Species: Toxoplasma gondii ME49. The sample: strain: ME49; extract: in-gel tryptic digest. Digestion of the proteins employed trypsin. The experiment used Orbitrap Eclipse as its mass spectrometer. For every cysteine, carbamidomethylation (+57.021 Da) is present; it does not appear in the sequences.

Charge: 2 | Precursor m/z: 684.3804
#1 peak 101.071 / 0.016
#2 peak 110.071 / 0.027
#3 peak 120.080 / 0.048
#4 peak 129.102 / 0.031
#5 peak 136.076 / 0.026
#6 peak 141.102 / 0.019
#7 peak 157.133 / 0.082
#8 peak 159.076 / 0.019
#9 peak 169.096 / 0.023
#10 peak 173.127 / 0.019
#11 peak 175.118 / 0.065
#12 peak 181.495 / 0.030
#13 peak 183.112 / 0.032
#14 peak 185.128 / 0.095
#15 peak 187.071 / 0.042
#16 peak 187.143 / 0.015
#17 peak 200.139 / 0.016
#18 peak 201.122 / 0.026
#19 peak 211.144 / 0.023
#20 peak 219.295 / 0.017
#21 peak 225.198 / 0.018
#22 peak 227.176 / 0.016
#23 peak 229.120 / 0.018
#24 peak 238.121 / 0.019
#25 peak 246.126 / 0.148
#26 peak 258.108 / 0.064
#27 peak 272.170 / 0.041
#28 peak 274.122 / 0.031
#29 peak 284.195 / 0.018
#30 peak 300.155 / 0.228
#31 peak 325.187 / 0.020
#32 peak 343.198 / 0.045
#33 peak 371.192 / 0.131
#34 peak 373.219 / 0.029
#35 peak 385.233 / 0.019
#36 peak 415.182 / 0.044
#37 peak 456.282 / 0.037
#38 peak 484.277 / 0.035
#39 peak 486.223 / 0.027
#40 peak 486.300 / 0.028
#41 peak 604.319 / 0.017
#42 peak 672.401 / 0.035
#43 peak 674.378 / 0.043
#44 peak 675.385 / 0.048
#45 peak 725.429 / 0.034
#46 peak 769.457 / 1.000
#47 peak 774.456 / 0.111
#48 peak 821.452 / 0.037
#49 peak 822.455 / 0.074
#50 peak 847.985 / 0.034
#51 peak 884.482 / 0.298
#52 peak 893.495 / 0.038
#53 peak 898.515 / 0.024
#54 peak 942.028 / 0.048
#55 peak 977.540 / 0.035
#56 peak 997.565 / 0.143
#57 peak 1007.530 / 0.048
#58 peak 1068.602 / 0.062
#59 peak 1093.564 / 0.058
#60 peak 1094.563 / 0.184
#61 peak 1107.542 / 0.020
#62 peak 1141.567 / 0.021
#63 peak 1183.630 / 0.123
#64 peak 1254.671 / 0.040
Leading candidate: LADALDPSVLTPR, probability 99%
Modifications: none
Molecular formula: C60H102N16O20
Calculated mass: 1366.7456 Da
Error: +0.5 ppm
Intensity explained: 64%
Bond coverage: 11 of 12
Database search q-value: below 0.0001
From protein: Alpha-glucan water dikinase 1, putative (TGME49_214260, S8G4I1)
Taxon: Toxoplasma gondii
Observed mass: 1366.746 Da
Order taken from the database: S8-V9
Matched peaks: y1 +R 175.12, y2 +P 272.17, y3 +T 373.22, y4 +L 486.30, y6 +SV 672.40, y7 +P 769.46, y7^2 385.23, y8 +D 884.48, y9 +L 997.57, y10 +A 1068.60, y11 +D 1183.63, y12 +A 1254.67, b2 +LA 185.13, b3 +D 300.16, b4 +A 371.19, b5 +L 484.28, a2 157.13, a4 343.20, a5 456.28, int AD-CO 159.08, int AD 187.07, int LD-CO 201.12, int LD 229.12, int ADA 258.11, int DALD 415.18